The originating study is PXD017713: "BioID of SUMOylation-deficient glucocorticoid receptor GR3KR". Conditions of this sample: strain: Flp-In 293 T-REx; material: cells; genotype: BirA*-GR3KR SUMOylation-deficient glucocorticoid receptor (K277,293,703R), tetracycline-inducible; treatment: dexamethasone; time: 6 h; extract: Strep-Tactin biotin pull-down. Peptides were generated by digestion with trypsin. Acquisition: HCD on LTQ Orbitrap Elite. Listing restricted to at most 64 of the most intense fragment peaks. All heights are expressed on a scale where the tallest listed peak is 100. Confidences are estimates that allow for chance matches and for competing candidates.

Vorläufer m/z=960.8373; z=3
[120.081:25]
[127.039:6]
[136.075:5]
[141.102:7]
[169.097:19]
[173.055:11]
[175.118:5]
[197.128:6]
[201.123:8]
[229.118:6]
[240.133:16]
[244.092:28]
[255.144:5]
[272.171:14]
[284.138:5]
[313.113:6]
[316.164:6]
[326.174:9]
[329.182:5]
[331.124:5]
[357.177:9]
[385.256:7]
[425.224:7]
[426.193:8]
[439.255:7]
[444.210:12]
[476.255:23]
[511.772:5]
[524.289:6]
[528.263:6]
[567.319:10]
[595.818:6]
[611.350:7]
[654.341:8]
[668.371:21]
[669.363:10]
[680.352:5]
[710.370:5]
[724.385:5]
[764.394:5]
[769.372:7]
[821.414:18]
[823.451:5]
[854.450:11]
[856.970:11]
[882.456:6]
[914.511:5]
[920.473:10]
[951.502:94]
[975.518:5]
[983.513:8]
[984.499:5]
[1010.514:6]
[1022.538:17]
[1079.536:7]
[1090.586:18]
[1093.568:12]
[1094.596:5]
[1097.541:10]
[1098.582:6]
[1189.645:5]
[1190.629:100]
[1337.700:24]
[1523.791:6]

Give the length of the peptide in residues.
27 amino acid residues.

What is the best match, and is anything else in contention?
DGALSPVELQSLFSVFPAAPWGPELPR
Estimated confidence: firm, 99%

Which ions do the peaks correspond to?
imm(F) 120.081, internal PA-28 141.102, internal PA 169.097, b2 173.055, y1 175.118, internal PV 197.128, internal LS 201.123, internal PAA 240.133, b3 244.092, y2-17 255.144, y2 272.171, internal PW 284.138, internal FPA 316.164, y6-17^2 326.174, a4 329.182, b4 357.177, y3 385.256, b5-18 426.193, internal PVEL 439.255, b5 444.210, y8^2 476.255, y9^2 511.772, y11^2 595.818, y5 611.350, internal PVELQS 654.341, y6 668.371, y13-17^2 710.370, b8 769.372, y7 854.450, b9 882.456, y8 951.502, b10 1010.514, y9 1022.538, b11-18 1079.536, y10 1093.568, b11 1097.541, y11 1190.629, y12 1337.700, y14 1523.791
Looks chimeric with: EVVEAVTIVETPPMVVVGIVGYVETPR [z=3] - b2 229.118, b5 528.263, y6 764.394, y7 821.414, y10 1090.586